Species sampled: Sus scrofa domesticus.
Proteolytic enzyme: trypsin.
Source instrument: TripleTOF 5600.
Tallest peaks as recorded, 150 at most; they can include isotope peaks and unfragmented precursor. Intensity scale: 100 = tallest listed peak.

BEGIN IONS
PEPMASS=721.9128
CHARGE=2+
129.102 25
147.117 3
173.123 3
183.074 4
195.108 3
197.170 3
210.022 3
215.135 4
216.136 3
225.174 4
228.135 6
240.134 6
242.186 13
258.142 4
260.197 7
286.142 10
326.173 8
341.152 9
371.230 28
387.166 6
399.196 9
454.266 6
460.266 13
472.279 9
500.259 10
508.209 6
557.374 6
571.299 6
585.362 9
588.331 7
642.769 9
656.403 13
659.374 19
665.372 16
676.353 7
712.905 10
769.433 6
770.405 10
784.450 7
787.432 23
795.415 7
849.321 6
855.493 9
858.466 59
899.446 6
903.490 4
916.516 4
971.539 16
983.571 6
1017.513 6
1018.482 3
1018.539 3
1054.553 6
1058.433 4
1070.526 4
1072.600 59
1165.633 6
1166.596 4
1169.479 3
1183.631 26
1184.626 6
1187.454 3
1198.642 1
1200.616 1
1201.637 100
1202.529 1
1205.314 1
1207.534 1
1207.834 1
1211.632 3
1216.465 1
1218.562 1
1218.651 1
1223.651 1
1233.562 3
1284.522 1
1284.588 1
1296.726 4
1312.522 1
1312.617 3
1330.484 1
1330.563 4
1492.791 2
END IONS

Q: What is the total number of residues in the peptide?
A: 13 residues in total.

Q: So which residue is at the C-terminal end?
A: K (lysine).

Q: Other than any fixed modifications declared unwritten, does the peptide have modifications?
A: The answer is no.

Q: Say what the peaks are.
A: y2 +LK 260.197 | y5 +QAE 588.331 | y6 +A 659.374 | y7 +Q 787.432 | y8 +A 858.466 | y9 +L 971.539 | y10 +T 1072.600 | y11 +E 1201.637 | y12^2 +K 665.372 | b2 +LK 242.186 | b3 +E 371.230 | b4 +T 472.279 | b5 +L 585.362 | b6 +A 656.403 | b7 +Q 784.450 | b8 +A 855.493 | b11 +QAE 1183.631 | b12 +L 1296.726 | y1-18 129.102 | y5-17 571.299 | y7-18 769.433 | y7-17 770.405 | b4-18 454.266 | b11-18 1165.633 | b11-17 1166.596 | parent-18^2 712.905 | int. AQAQ 399.196 | b11 iso1 1184.626

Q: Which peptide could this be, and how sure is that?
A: LKETLAQAQAELK
Confidence: 0.99